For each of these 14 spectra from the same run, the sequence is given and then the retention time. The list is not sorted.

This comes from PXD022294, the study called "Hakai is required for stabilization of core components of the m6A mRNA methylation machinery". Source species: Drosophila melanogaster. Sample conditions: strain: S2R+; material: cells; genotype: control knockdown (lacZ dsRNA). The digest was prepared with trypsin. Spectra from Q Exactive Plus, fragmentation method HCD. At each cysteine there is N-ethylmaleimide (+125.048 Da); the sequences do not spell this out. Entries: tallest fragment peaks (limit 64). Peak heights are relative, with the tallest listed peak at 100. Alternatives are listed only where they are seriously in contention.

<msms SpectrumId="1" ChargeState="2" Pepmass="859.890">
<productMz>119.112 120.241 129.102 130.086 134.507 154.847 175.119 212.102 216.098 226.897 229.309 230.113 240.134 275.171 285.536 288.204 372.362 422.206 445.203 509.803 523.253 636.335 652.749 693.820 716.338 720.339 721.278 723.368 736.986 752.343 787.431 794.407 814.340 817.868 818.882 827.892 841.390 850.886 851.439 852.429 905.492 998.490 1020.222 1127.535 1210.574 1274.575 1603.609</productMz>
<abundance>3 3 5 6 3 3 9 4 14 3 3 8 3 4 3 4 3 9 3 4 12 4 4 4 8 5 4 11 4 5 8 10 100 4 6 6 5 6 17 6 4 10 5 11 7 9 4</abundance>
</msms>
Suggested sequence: TNTQM[Oxidation]EFGASITM[Oxidation]QK (prob. 0.99)
Fragment matches:
129.10,y1-H2O
130.09,y1-NH3
216.10,b2
275.17,y2
422.21,y3
445.20,b4
523.25,y4
636.34,y5
720.34,y13-CH4SO^2+
721.28,b6
723.37,y6
752.34,y13^2+
787.43,y8-CH4SO
794.41,y7
827.89,precursor-CH4SO^2+
850.89,precursor-H2O^2+
998.49,y9
1127.54,y10
1210.57,y11-CH4SO
1274.58,y11
Eluted at 88.5 min

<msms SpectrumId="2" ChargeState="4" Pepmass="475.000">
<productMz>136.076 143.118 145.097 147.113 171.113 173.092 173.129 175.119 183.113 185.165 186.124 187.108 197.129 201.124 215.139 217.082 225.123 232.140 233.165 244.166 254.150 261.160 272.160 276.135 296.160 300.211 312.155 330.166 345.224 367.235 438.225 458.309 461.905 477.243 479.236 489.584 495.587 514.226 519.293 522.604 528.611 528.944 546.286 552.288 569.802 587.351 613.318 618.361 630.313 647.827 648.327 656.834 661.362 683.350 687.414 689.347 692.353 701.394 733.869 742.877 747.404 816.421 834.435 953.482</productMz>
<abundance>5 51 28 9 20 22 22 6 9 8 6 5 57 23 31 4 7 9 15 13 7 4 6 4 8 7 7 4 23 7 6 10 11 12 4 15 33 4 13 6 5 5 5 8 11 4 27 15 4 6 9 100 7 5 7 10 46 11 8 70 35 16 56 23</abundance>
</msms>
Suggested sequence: EIAVTASSGKHDNELIGR (prob. 0.99)
Fragment matches:
143.12,int(AV-CO)
145.10,int(TA-CO)
171.11,int(AV)
173.09,int(TA)
173.13,int(VT-CO)
175.12,y1
183.11,int(VT-H2O)
186.12,int(GK)
201.12,int(VT)
215.14,a2
225.12,b2-H2O
232.14,y2
254.15,int(AVT-H2O)
272.16,int(AVT)
296.16,b3-H2O
345.22,y3
438.23,y12^3+
458.31,y4
461.91,y13^3+
477.24,y8^2+
495.59,y14^3+
528.61,y15^3+
528.94,y15^3+ isotope
552.29,y16^3+
569.80,y10^2+
587.35,y5
613.32,y11^2+
647.83,y12-H2O^2+
648.33,y12-NH3^2+
656.83,y12^2+
683.35,y13-H2O^2+
692.35,y13^2+
701.39,y6
733.87,y14-H2O^2+
742.88,y14^2+
953.48,y8
Eluted at 79.2 min

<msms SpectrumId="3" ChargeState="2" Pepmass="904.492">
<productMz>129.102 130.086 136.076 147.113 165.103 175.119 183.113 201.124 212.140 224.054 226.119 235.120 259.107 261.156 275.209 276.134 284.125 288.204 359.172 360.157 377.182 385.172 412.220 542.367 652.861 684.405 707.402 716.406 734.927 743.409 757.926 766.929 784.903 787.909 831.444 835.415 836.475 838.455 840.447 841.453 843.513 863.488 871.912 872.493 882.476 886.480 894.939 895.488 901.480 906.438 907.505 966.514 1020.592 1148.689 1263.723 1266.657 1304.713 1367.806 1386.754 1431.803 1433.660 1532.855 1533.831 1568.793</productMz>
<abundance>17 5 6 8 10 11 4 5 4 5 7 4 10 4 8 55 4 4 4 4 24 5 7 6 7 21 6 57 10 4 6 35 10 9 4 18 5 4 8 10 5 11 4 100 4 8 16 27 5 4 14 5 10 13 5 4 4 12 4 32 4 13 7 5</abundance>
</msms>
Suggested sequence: FQTPADKLAFM[Oxidation]GPLKK (prob. 0.99)
Fragment matches:
129.10,y1-H2O
130.09,y1-NH3
147.11,y1
259.11,b2-NH3
275.21,y2
276.13,b2
284.13,int(PAD)
359.17,b3-H2O
360.16,b3-NH3
377.18,b3
385.17,int(TPAD)
412.22,int(PADK)
542.37,y5
684.41,y13-CH4SO^2+
707.40,y13-H2O^2+
716.41,y13^2+
734.93,y14-CH4SO^2+
757.93,y14-H2O^2+
766.93,y14^2+
831.44,b15^2+
836.48,y7
843.51,y8-CH4SO
872.49,precursor-CH4SO^2+
895.49,precursor-H2O^2+
901.48,b8
907.51,y8
1020.59,y9
1148.69,y10
1263.72,y11
1367.81,y13-CH4SO
1431.80,y13
1532.86,y14
Eluted at 119.0 min

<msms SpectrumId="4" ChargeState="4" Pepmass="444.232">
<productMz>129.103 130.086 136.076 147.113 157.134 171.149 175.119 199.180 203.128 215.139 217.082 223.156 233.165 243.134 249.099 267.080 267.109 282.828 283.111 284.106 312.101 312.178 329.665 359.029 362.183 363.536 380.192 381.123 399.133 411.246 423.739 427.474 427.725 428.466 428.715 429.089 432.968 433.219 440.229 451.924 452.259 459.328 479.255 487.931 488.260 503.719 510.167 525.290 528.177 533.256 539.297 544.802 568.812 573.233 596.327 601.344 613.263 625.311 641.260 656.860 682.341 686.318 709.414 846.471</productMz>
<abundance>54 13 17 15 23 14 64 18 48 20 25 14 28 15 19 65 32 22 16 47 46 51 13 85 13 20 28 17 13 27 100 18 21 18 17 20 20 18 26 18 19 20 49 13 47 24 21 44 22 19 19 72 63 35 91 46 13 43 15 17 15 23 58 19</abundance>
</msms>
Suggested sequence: CKSEIIEHLANVHR (prob. 0.99)
Fragment matches:
175.12,y1
215.14,int(EI-CO)
217.08,int(SE)
243.13,int(EI)
249.10,int(EH-H2O)
267.11,int(EH)
282.83,y7^3+
312.18,y2
362.18,int(IEH-H2O)
363.54,y9^3+
380.19,int(IEH)
411.25,y3
423.74,y7^2+
479.26,y8-H2O^2+
488.26,y8^2+
525.29,y4
533.26,b8^2+
544.80,y9^2+
573.23,b4
596.33,y5
601.34,y10^2+
625.31,b10^2+
656.86,y11-H2O^2+
682.34,b11^2+
686.32,b5
709.41,y6
846.47,y7
Eluted at 125.8 min

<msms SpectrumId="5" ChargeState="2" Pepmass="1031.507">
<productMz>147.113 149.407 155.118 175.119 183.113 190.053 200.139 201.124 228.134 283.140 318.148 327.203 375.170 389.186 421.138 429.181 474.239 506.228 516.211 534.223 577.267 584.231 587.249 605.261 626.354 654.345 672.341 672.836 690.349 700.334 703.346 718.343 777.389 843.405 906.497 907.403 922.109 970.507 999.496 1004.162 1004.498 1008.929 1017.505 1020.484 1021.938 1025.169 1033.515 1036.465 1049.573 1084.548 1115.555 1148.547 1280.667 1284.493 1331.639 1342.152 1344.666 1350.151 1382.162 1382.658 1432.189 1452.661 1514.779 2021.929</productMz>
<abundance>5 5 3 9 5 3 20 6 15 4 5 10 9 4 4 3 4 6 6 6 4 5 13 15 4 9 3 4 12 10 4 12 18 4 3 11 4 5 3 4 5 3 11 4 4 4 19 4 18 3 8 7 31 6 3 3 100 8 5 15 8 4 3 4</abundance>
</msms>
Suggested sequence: ALSEM[Oxidation]GIPVQLGM[Oxidation]GTAVCK (prob. 0.99)
Fragment matches:
147.11,y1
318.15,int(M[Oxidation]GI)
375.17,y2
421.14,int(SEM[Oxidation]G)
474.24,y3
577.27,a6
587.25,b6-H2O
605.26,b6
654.35,b7-CH4SO
672.84,y12^2+
690.35,a7
700.33,b7-H2O
703.35,y6
718.34,b7
843.41,y8-CH4SO
907.40,y8
1020.48,y9
1084.55,y10-CH4SO
1148.55,y10
1280.67,y12-CH4SO
1344.67,y12
1514.78,y14
Eluted at 163.0 min

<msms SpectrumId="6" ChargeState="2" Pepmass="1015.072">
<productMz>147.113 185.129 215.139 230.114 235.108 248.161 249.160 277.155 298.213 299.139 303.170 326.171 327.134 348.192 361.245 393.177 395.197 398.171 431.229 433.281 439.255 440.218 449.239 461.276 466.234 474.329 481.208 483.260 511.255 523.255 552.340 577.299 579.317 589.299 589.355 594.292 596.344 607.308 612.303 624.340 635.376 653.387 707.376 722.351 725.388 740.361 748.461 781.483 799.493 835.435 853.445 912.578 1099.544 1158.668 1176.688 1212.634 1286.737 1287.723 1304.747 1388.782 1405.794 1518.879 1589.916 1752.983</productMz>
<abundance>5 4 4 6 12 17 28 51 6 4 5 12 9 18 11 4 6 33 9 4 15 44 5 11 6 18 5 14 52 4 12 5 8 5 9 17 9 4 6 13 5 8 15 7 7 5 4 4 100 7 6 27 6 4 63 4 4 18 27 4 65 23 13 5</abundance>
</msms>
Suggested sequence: IYYALTQYTLPLDLITK (prob. 0.90)
Fragment matches:
147.11,y1
185.13,int(AL)
215.14,int(LT)
230.11,int(TQ)
235.11,int(YA)
248.16,y2
249.16,a2
277.16,b2
299.14,int(YY-CO)
326.17,int(PLD)
327.13,int(YY)
348.19,int(YAL)
361.25,y3
393.18,int(TQY)
398.17,int(YYA)
439.26,int(LPLD)
440.22,b3
449.24,int(YALT)
474.33,y4
483.26,a4
511.26,b4
552.34,int(PLDLI)
589.36,y5
596.34,a5
624.34,b5
653.39,int(PLDLIT)
707.38,b6-H2O
725.39,b6
781.48,y7-H2O
799.49,y7
835.44,b7-H2O
853.45,b7
912.58,y8
1099.54,b9-H2O
1158.67,y10-H2O
1176.69,y10
1212.63,b10-H2O
1286.74,y11-H2O
1287.72,y11-NH3
1304.75,y11
1405.79,y12
1518.88,y13
1589.92,y14
1752.98,y15
Eluted at 214.5 min

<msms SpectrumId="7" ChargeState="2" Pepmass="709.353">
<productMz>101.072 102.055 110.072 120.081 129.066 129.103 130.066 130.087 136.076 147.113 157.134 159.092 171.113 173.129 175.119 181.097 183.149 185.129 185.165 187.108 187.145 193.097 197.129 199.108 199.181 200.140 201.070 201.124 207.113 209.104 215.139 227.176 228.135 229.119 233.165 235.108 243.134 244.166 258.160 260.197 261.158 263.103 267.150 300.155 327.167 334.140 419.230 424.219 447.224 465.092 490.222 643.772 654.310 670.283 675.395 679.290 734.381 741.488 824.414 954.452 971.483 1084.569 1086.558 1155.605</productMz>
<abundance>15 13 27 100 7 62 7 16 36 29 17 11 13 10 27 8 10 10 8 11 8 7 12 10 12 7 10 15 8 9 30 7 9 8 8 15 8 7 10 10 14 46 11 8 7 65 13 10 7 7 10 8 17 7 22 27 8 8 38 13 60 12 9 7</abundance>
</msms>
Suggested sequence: FDAIFGITEYNK (prob. 0.99)
Fragment matches:
102.06,E immonium
120.08,F immonium
129.10,y1-H2O
130.09,y1-NH3
136.08,Y immonium
147.11,y1
157.13,int(AI-CO)
171.11,int(GI)
185.13,int(AI)
187.15,int(IT-CO)
197.13,int(IT-H2O)
215.14,int(IT)
235.11,a2
261.16,y2
263.10,b2
300.16,int(DAI)
334.14,b3
419.23,a4
424.22,y3
447.22,b4
654.31,y5
824.41,y7
954.45,y8-NH3
971.48,y8
1084.57,y9
1155.61,y10
Eluted at 169.9 min

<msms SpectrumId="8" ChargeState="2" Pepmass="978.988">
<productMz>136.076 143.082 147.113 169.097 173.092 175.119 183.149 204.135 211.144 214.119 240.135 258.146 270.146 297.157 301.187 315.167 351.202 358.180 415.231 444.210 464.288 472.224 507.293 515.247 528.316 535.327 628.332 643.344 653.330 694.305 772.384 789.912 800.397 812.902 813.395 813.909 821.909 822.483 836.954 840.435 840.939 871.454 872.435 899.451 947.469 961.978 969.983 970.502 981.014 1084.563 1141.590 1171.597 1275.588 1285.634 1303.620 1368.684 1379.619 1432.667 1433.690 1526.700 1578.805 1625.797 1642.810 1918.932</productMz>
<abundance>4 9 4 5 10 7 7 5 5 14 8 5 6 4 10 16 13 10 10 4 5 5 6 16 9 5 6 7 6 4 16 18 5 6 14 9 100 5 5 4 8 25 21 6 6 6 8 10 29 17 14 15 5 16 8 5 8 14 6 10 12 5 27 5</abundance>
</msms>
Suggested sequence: AAATPLM[Oxidation]NSNVVEDINGPK (prob. 0.99)
Fragment matches:
143.08,b2
147.11,y1
173.09,int(AT)
183.15,int(PL-CO)
211.14,int(PL)
214.12,b3
270.15,int(ATP)
297.16,b4-H2O
301.19,y3
315.17,b4
358.18,int(PLM[Oxidation])
415.23,y4
472.22,int(PLM[Oxidation]N)
507.29,b6-H2O
528.32,y5
643.34,y6
772.38,y7
789.91,y15-CH4SO^2+
812.90,y15-H2O^2+
813.40,y15-NH3^2+
821.91,y15^2+
840.44,y16-CH4SO^2+
840.94,y16-CH4SO^2+ isotope
871.45,y8
872.44,y16^2+
969.98,precursor-H2O^2+
1084.56,y10
1171.60,y11
1285.63,y12
1368.68,y13-CH4SO
1432.67,y13
1578.81,y15-CH4SO
1625.80,y15-NH3
1642.81,y15
Eluted at 125.9 min

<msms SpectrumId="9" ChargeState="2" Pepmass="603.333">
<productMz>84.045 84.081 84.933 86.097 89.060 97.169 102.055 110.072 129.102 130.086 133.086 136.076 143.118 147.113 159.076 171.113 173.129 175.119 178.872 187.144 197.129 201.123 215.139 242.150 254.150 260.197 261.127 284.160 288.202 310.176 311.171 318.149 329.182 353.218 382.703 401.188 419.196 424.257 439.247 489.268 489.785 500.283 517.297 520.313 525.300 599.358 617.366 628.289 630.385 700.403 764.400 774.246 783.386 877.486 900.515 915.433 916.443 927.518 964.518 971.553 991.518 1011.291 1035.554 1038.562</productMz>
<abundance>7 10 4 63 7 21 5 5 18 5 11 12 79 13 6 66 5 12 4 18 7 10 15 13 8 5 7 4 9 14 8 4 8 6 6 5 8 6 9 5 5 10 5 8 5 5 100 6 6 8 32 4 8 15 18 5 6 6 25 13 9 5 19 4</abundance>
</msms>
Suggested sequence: GLASIM[Oxidation]PPIYK (prob. 0.99)
Fragment matches:
84.08,K-NH3 immonium
86.10,L/I immonium
129.10,y1-H2O
130.09,y1-NH3
136.08,Y immonium
143.12,a2
147.11,y1
159.08,int(AS)
171.11,b2
173.13,int(SI-CO)
201.12,int(SI)
242.15,b3
261.13,int(IM[Oxidation])
310.18,y2
311.17,b4-H2O
329.18,b4
382.70,y6^2+
419.20,int(ASIM[Oxidation])
424.26,b5-H2O
439.25,y7^2+
520.31,y4
525.30,b6-CH4SO
617.37,y5
700.40,y6-CH4SO
764.40,y6
877.49,y7
900.52,y8-CH4SO
964.52,y8
971.55,y9-CH4SO
1035.55,y9
Eluted at 128.3 min

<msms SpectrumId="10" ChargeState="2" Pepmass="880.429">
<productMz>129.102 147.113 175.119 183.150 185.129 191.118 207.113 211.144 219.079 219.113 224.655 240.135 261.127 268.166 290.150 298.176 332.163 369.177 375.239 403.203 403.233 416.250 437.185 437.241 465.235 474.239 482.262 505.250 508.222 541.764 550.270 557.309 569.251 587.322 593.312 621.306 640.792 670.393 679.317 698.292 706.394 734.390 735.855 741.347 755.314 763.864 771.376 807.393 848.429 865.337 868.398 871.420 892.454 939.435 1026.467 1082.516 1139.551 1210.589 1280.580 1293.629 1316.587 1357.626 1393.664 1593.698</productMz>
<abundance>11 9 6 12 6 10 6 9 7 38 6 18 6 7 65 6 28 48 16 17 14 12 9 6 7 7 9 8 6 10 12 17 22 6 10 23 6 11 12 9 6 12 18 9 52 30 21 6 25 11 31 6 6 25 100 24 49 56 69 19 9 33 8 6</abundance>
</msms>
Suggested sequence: FAALM[Oxidation]AISAIGEGCHK (prob. 0.99)
Fragment matches:
129.10,y1-H2O
147.11,y1
185.13,int(AL)
191.12,a2
219.08,int(M[Oxidation]A)
219.11,b2
261.13,int(LM[Oxidation])
290.15,b3
332.16,int(ALM[Oxidation])
375.24,a4
403.20,int(AALM[Oxidation])
403.23,b4
550.27,b5
557.31,b6-CH4SO
569.25,y4
593.31,a6
621.31,b6
670.39,b7-CH4SO
679.32,y12^2+
698.29,y5
706.39,a7
734.39,b7
735.86,y13^2+
755.31,y6
771.38,y14^2+
848.43,precursor-CH4SO^2+
868.40,y7
871.42,precursor-H2O^2+
892.45,b9
939.44,y8
1026.47,y9
1139.55,y10
1210.59,y11
1293.63,y12-CH4SO
1357.63,y12
Eluted at 175.7 min

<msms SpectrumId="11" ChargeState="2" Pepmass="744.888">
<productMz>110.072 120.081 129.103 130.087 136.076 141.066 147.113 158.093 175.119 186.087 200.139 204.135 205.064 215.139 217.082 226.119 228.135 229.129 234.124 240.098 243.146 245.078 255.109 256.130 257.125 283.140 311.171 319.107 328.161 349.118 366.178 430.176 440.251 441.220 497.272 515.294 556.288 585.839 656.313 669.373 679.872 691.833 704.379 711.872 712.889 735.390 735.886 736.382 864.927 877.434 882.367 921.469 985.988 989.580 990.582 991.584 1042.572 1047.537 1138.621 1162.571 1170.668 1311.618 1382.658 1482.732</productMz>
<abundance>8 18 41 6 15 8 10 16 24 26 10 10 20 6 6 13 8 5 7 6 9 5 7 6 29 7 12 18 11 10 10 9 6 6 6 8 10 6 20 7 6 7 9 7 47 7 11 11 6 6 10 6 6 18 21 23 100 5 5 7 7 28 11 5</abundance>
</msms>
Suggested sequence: M[Oxidation]GNKPYLIYAFR (prob. 0.99)
Fragment matches:
120.08,F immonium
136.08,Y immonium
141.07,b2-CH4SO
158.09,y1-NH3
175.12,y1
205.06,b2
255.11,b3-CH4SO
319.11,b3
430.18,b4-NH3
556.29,y4
585.84,y9^2+
669.37,y5
712.89,precursor-CH4SO^2+
735.89,precursor-H2O^2+
736.38,precursor-H2O^2+ isotope
1042.57,y8
1170.67,y9
Eluted at 131.9 min

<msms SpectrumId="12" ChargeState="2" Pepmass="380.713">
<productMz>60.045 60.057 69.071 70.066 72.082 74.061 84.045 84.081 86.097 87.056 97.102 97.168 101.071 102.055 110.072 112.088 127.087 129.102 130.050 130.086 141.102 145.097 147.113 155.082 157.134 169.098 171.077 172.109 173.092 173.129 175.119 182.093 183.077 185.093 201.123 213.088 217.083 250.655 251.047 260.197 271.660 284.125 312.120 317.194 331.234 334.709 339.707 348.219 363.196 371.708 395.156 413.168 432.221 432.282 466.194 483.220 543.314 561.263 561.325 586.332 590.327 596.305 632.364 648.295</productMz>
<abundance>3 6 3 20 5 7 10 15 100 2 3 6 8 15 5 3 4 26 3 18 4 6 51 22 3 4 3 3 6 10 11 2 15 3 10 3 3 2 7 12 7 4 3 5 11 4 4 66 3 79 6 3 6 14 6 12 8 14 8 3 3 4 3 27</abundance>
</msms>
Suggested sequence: QAETAIK (prob. 0.99)
Fragment matches:
74.06,T immonium
84.05,E-H2O immonium
84.08,K-NH3 immonium
86.10,L/I immonium
101.07,a1
102.06,E immonium
129.10,y1-H2O
130.09,y1-NH3
145.10,int(TA-CO)
147.11,y1
155.08,int(TA-H2O)
172.11,a2
173.09,int(TA)
182.09,b2-H2O
183.08,b2-NH3
260.20,y2
312.12,b3-NH3
331.23,y3
371.71,precursor-H2O^2+
413.17,b4-NH3
432.28,y4
483.22,b5-H2O
543.31,y5-H2O
561.33,y5
596.31,b6-H2O
632.36,y6
Eluted at 17.9 min

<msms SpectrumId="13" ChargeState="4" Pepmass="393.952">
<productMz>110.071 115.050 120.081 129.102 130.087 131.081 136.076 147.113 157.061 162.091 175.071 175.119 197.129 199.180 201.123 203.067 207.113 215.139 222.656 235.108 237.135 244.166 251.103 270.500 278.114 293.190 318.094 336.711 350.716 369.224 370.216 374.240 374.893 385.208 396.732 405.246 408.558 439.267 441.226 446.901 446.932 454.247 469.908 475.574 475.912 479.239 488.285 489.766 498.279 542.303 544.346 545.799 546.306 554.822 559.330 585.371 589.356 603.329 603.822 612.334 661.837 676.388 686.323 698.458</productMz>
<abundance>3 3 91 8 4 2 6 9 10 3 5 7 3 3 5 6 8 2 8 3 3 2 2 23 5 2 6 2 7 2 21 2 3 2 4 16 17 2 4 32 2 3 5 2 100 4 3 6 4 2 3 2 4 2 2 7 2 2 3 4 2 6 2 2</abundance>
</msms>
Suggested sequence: FSDDIADQRRPPR (prob. 0.99)
Fragment matches:
120.08,F immonium
175.07,int(SD-CO)
175.12,y1
203.07,int(SD)
207.11,a2
235.11,b2
270.50,y6^3+
318.09,int(SDD)
369.22,y3
370.22,y9^3+
396.73,y6-NH3^2+
405.25,y6^2+
408.56,y10^3+
446.90,y11^3+
454.25,y7-NH3^2+
475.91,y12^3+
489.77,y8-NH3^2+
498.28,y8^2+
546.31,y9-NH3^2+
554.82,y9^2+
603.33,y10-H2O^2+
603.82,y10-NH3^2+
612.33,y10^2+
Eluted at 61.4 min

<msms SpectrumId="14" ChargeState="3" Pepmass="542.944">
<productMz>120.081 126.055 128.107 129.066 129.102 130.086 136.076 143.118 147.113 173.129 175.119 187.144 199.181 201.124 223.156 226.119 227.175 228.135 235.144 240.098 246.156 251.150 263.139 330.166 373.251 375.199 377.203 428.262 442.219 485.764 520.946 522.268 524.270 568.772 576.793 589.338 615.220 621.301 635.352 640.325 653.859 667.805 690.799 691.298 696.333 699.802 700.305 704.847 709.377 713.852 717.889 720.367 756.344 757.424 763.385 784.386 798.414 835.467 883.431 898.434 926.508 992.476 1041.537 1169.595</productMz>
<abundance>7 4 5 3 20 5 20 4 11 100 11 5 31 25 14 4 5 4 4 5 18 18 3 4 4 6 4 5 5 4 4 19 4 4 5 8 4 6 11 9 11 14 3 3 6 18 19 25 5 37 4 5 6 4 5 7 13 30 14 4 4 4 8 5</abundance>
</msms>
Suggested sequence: TVEQQDKYLFEAR (prob. 0.99)
Fragment matches:
120.08,F immonium
136.08,Y immonium
173.13,a2
175.12,y1
201.12,b2
246.16,y2
330.17,b3
375.20,y3
522.27,y4
576.79,y9-NH3^2+
635.35,y5
640.33,y10-H2O^2+
704.85,y11-H2O^2+
713.85,y11^2+
763.39,y12^2+
798.41,y6
926.51,y7
992.48,b8
1041.54,y8
1169.60,y9
Further peaks fit a co-eluting peptide: LIDM[Oxidation]THNPYFTEK (3+), giving y1 147.11, b2 227.18, y3 377.20, y4 524.27, y6 784.39, y7 898.43
Eluted at 97.8 min